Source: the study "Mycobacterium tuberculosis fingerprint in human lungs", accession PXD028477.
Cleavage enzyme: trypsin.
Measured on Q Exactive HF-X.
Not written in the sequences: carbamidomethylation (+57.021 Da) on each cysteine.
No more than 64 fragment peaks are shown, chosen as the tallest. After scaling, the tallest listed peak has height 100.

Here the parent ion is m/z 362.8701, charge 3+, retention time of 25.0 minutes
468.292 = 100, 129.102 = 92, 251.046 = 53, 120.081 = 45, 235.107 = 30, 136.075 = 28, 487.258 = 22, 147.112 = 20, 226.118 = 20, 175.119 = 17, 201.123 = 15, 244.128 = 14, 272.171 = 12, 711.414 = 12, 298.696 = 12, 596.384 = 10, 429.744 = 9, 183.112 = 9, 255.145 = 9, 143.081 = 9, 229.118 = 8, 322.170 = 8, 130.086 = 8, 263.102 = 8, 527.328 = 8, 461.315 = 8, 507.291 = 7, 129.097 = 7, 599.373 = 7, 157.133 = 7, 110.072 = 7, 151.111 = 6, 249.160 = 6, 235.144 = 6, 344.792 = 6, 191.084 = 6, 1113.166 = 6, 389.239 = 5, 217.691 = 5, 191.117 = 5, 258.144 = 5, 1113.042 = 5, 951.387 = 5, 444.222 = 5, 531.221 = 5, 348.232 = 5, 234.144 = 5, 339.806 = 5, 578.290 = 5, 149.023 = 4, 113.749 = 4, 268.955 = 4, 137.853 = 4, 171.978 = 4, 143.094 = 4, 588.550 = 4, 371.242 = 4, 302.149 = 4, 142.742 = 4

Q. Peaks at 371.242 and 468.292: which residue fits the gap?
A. The peaks are 97.050 apart, matching proline (P) with residue mass 97.053.

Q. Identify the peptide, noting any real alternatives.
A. LDFDKPVPR - high

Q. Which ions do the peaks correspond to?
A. [(120.081, "Imm-F"), (175.119, "y1"), (201.123, "a2"), (229.118, "b2"), (255.145, "y2-NH3"), (272.171, "y2"), (298.696, "y5++"), (371.242, "y3"), (429.744, "y7++"), (468.292, "y4"), (487.258, "y8++"), (596.384, "y5"), (711.414, "y6")]

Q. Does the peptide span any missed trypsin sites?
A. Zero missed sites.

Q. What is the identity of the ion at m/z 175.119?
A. It is y1 at m/z 175.119: the last residue (R), charge 1+.

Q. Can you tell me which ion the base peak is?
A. You are looking at y4 at m/z 468.292, which corresponds to the last 4 residues (PVPR), charge 1+.

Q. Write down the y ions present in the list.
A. y1, y2, y3, y4, y5, y6, y7 and y8.